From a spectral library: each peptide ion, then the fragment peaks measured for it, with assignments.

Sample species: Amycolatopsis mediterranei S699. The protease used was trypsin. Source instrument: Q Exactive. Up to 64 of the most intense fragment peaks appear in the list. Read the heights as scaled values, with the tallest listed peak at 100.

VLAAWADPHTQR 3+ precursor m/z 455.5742
102.055 [12%]
110.072 [10%] "imm. H"
113.060 [4%]
113.070 [5%]
115.087 [9%] "int(AA-CO)"
119.049 [5%]
120.081 [7%]
129.102 [15%]
130.065 [5%]
132.080 [4%]
136.076 [65%]
141.102 [6%]
143.082 [5%] "int(AA)"
143.118 [4%]
157.133 [9%] "int(LA-CO)"
158.092 [4%] "y1-NH3+"
159.091 [47%] "imm. W"
169.097 [8%]
173.128 [5%]
175.119 [32%] "y1+"
185.128 [9%] "int(LA)"
185.164 [61%] "a2+"
187.087 [8%]
208.136 [4%]
213.159 [27%] "b2+"
230.129 [11%] "int(AW-CO)"
235.120 [7%] "int(PH)"
258.123 [14%] "int(AW)"
271.145 [11%] "y4++"
284.196 [9%] "b3+"
288.202 [14%]
310.666 [7%] "y5-H2O++"
319.671 [33%] "y5++"
329.160 [13%] "int(AAW)"
349.197 [5%]
356.123 [9%]
373.150 [9%] "int(WAD)"
379.195 [5%]
393.192 [7%]
399.233 [21%]
401.286 [21%]
404.225 [14%] "y3+"
408.703 [6%]
412.704 [6%] "y7++"
444.185 [4%] "int(AWAD)"
497.235 [20%] "y8-NH3++"
505.742 [10%] "y8++"
512.317 [7%]
530.329 [15%]
541.277 [11%]
576.780 [4%] "y10++"
621.315 [6%] "y5-NH3+"
626.289 [10%]
629.377 [8%]
638.336 [100%] "y5+"
640.415 [12%]
645.320 [9%]
700.409 [11%]
753.364 [17%] "y6+"
785.380 [9%]
797.464 [7%]
824.401 [21%] "y7+"
948.440 [6%]
1010.492 [6%]
Conf.: 0.99

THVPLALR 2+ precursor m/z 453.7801
70.066 [25%] "imm. P"
72.081 [27%] "imm. V"
74.061 [10%] "a1+"
84.045 [6%]
84.081 [15%]
86.097 [46%] "imm. L/I"
87.056 [2%]
88.040 [1%]
101.072 [1%]
102.055 [2%]
110.072 [16%] "imm. H"
113.060 [16%]
115.087 [4%]
120.081 [6%]
129.102 [28%]
130.087 [2%]
136.076 [4%]
141.103 [4%]
143.118 [7%]
147.113 [6%]
155.118 [2%]
157.134 [2%] "int(LA-CO)"
158.093 [4%] "y1-NH3+"
159.076 [2%]
166.061 [5%]
167.093 [11%]
169.098 [2%]
169.132 [2%] "int(VP-CO)"
175.119 [15%] "y1+"
178.053 [3%]
185.129 [2%] "int(LA)"
185.165 [2%]
187.145 [2%]
195.087 [18%]
197.128 [2%] "int(VP)"
200.139 [2%]
201.124 [2%]
208.943 [5%]
209.139 [5%] "int(HV-CO)"
210.025 [1%]
211.120 [5%] "a2+"
221.103 [2%] "b2-H2O+"
222.087 [7%]
235.119 [6%]
237.134 [7%] "int(HV)"
239.114 [79%] "b2+"
282.182 [4%] "int(PLA)"
284.121 [2%]
294.155 [2%]
320.173 [4%] "b3-H2O+"
334.132 [9%]
338.182 [32%] "b3+"
341.190 [2%]
403.257 [2%] "y7++"
403.717 [9%]
464.253 [3%]
552.353 [2%] "y5-NH3+"
569.376 [100%] "y5+"
577.330 [1%]
624.306 [2%]
638.331 [4%]
668.444 [35%] "y6+"
709.371 [7%]
806.418 [2%]
Conf.: 0.99